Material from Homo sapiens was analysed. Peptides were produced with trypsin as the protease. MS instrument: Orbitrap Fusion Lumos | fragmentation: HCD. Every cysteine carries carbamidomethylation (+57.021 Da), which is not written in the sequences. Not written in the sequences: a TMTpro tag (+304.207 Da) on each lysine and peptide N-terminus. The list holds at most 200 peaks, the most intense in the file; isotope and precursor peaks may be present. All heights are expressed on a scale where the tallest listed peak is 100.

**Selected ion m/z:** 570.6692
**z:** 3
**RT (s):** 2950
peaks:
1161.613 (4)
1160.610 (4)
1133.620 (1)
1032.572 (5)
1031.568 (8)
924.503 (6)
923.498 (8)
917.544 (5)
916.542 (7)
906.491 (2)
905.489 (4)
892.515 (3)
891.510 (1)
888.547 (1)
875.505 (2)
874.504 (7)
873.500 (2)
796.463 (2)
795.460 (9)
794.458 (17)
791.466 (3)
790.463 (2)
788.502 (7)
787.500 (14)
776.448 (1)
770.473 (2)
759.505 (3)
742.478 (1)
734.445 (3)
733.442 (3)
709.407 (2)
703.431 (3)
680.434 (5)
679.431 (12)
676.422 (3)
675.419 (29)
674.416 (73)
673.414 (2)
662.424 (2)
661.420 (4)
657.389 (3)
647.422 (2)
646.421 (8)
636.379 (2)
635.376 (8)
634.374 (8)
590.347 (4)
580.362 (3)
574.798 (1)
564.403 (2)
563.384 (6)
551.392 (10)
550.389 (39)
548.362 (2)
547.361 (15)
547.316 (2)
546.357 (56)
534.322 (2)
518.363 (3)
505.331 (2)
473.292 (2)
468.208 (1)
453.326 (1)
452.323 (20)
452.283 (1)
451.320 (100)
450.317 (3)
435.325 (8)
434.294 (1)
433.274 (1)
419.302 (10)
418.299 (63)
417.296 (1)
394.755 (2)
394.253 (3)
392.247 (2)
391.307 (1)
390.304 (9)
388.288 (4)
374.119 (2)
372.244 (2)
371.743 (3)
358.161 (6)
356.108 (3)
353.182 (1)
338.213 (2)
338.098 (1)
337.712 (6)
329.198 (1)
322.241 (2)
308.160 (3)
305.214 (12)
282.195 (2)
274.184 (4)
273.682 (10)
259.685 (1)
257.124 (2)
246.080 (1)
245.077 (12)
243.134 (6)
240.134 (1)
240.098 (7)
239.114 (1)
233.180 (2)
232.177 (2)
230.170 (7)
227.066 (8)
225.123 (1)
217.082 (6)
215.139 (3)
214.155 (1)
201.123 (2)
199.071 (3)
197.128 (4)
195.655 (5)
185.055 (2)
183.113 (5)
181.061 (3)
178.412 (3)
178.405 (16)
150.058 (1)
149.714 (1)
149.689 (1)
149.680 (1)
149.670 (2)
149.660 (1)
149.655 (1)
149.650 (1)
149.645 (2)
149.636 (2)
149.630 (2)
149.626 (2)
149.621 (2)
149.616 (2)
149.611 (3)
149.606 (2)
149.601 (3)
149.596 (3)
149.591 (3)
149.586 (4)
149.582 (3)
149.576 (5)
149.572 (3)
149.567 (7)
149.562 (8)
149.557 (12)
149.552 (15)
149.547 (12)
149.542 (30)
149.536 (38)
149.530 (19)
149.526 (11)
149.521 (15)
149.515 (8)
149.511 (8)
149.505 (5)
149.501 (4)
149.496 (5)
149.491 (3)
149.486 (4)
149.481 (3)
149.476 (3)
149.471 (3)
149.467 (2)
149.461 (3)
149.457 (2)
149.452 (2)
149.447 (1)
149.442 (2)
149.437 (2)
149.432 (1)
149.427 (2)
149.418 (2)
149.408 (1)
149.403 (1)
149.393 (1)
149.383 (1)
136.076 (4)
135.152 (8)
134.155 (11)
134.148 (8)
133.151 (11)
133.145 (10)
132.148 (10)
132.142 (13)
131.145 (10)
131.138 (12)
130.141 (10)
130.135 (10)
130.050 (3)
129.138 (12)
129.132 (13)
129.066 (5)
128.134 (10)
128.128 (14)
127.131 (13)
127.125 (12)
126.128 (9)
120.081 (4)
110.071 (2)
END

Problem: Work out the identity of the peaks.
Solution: 126.128 is reporter; 127.125 is reporter; 127.131 is reporter; 128.128 is reporter; 128.134 is reporter; 129.132 is reporter; 129.138 is reporter; 130.135 is reporter; 130.141 is reporter; 131.138 is reporter; 131.145 is reporter; 132.142 is reporter; 132.148 is reporter; 133.145 is reporter; 133.151 is reporter; 134.148 is reporter; 134.155 is reporter; 135.152 is reporter; 215.139 is internal LE-CO; 217.082 is internal ED-CO; 225.123 is internal LE-H2O; 227.066 is internal ED-H2O; 243.134 is internal LE; 245.077 is internal ED; 246.080 is internal ED iso1; 257.124 is internal QQ; 305.214 is intact tag; 356.108 is internal EDE-H2O; 358.161 is internal LED; 374.119 is internal EDE; 390.304 is a1+; 391.307 is a1+ iso1; 418.299 is b1+; 419.302 is b1+ iso1; 434.294 is y1-NH3+; 451.320 is y1+; 452.323 is y1+ iso1; 453.326 is y1+ iso2; 518.363 is a2+; 546.357 is b2+; 547.361 is b2+ iso1; 548.362 is b2+ iso2; 550.389 is y2+; 551.392 is y2+ iso1; 646.421 is a3+; 647.422 is a3+ iso1; 657.389 is b3-NH3+; 661.420 is y3-H2O+; 662.424 is y3-H2O+ iso1; 674.416 is b3+; 675.419 is b3+ iso1; 676.422 is b3+ iso2; 679.431 is y3+; 680.434 is y3+ iso1; 759.505 is a4+; 770.473 is b4-NH3+; 776.448 is y4-H2O+; 787.500 is b4+; 788.502 is b4+ iso1; 794.458 is y4+; 795.460 is y4+ iso1; 796.463 is y4+ iso2; 888.547 is a5+; 905.489 is y5-H2O+; 906.491 is y5-H2O+ iso1; 916.542 is b5+; 917.544 is b5+ iso1; 923.498 is y5+; 924.503 is y5+ iso1; 1031.568 is b6+; 1032.572 is b6+ iso1; 1160.610 is b7+; 1161.613 is b7+ iso1

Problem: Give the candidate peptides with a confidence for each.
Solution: IQQLEDEVK
Conf.: confident

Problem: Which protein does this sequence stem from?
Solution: Serine/threonine-protein kinase SMG1 (SMG1, Q96Q15), residues 1981 to 1989.

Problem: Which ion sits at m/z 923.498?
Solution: At m/z 923.498 the ion is y5+, which denotes the last 5 residues (EDEVK), charge 1+.